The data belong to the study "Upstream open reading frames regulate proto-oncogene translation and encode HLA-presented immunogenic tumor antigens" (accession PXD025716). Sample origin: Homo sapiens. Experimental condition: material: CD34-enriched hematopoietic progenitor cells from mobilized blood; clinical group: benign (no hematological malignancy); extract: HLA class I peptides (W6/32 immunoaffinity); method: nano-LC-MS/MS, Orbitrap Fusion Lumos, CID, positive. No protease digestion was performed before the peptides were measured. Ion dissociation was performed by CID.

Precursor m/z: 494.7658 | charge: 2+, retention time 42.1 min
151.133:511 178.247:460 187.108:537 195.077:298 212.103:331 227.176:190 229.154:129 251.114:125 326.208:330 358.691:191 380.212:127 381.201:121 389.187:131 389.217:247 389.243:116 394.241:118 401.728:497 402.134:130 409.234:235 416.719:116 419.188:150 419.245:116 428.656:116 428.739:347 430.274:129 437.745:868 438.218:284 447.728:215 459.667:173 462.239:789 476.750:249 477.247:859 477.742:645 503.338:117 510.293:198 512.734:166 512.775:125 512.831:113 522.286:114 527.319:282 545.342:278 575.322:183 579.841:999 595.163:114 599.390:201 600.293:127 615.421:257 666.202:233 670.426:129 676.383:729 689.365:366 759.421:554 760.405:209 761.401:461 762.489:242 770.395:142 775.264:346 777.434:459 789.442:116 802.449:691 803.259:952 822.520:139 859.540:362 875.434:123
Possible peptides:
1) NPTMRLGSL: near certain, 99%
Elemental formula: C41H73N13O13S | Mass error: -0.1 ppm | Intensity explained: 25% | Backbone bonds with an ion: 6 of 8 | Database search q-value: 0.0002 | Species: Homo sapiens | Measured neutral mass: 987.517 Da | Order taken from the database: L6-G7, S8-L9
Peak assignments: 195.077 is b2-NH3; 212.103 is b2; 380.212 is y7-H2O²⁺; 389.217 is y7²⁺; 389.243 is y4; 428.739 is y8-H2O²⁺; 437.745 is y8²⁺; 545.342 is y5; 600.293 is b5; 676.383 is y6; 759.421 is y7-H2O; 760.405 is y7-NH3; 770.395 is b7; 777.434 is y7